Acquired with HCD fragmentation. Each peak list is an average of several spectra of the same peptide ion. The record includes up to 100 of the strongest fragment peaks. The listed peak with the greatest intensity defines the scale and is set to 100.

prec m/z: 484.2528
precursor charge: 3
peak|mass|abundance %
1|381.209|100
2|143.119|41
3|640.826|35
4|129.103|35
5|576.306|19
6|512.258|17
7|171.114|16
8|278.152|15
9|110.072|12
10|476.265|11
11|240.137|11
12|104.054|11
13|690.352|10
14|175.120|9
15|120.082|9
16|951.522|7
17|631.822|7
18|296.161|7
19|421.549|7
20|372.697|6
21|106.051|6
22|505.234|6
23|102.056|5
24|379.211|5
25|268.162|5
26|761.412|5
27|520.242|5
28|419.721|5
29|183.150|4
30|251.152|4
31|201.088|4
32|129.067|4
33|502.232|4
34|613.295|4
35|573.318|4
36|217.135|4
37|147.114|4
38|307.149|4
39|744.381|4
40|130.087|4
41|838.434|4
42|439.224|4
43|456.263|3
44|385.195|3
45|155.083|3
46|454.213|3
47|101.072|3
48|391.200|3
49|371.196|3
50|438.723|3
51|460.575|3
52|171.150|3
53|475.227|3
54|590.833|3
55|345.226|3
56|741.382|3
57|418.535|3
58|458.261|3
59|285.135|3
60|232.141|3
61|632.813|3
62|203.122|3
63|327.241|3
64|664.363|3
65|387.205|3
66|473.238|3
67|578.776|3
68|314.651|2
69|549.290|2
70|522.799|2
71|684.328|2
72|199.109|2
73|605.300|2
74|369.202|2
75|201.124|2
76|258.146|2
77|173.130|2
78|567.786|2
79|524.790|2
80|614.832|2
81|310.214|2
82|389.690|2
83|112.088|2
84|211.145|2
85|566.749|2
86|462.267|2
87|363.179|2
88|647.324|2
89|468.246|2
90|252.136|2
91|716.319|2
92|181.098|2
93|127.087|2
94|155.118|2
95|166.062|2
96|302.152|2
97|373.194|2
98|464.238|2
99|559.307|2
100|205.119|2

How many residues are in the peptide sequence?
It has 12 residues.

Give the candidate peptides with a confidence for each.
* AVEKFDPERGFR (prob. 0.99)

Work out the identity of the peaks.
175.12 is y(1), 379.21 is y(3), 268.16 is y(4)++, 664.36 is y(5), 761.41 is y(6), 381.21 is y(6)++, 438.72 is y(7)++, 512.26 is y(8)++, 576.31 is y(9)++, 640.83 is y(10)++, 460.58 is y(11)+++, 171.11 is b(2), 690.35 is b(6), 647.32 is y(5)-NH3, 744.38 is y(6)-NH3, 372.70 is y(6)-NH3++, 567.79 is y(9)-NH3++, 631.82 is y(10)-H2O++, 385.20 is b(7)-H2O++, 143.12 is a(2), 240.14 is int. EK-H2O, 258.15 is int. EK, 391.20 is int. KFD, 520.24 is int. EKFD, 102.06 is imm E, 112.09 is imm R-NH3, 120.08 is imm F, 373.19 is y(6)-NH3++ iso1, 439.22 is y(7)++ iso1